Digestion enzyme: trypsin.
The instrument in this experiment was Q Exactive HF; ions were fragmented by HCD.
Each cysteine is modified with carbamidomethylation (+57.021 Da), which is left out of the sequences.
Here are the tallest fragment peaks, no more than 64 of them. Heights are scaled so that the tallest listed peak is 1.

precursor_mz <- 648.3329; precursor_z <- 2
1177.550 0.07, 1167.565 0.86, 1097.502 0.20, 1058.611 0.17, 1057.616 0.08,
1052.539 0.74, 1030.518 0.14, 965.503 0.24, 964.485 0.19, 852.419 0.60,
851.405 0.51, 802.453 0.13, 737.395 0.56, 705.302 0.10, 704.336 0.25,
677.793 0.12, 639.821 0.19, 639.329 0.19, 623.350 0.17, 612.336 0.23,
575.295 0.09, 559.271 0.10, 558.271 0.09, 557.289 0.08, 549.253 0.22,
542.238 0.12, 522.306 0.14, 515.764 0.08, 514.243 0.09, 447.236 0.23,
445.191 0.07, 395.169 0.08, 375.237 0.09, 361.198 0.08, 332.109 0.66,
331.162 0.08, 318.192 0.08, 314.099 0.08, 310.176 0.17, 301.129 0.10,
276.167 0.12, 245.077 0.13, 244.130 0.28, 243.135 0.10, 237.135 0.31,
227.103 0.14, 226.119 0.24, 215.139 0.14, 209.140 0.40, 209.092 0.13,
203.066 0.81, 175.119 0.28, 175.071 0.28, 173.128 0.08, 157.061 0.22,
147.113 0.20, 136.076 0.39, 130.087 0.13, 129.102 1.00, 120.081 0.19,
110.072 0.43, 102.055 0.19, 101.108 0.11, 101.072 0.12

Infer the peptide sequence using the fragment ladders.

The precursor at m/z 648.3329, charge 2+, has a neutral mass of 1294.651 Da.

The y-ion series, read from the C-terminus, with a start of 19.018 (water plus a proton):
y1 175.119: +156.101 = R
y2 276.167: +101.048 = T
y3 375.237: +99.070 = V
y4 522.306: +147.069 = F
y5 623.350: +101.044 = T
y6 737.395: +114.045 = N
y7 852.419: +115.024 = D
y8 965.503: +113.084 = L/I
y9 1052.539: +87.036 = S
y10 1167.565: +115.026 = D
Going from the last y ion to the whole peptide (MH+): 128.09 = K

Series: b; read from: N-terminus; start: a proton (1.007):
b2 244.130: +243.123 = perhaps D + K, or R + S (order unknown)
b3 331.162: +87.032 = S
b5 559.271: +228.109 = perhaps D + L/I, or E + V, or M + P (order unknown)

It matches KDSLDNTFVTR, which is 1294.652 Da by calculation. The mass differences alone cannot distinguish L from I.

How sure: 99%
Fragment assignments: 101.108 a1, 120.081 imm. F, 175.119 y1, 226.119 b2-18, 227.103 b2-17, 244.130 b2, 276.167 y2, 331.162 b3, 375.237 y3, 522.306 y4, 559.271 b5, 623.350 y5, 639.329 parent-18^2+, 639.821 parent-17^2+, 737.395 y6, 852.419 y7, 965.503 y8, 1052.539 y9, 1167.565 y10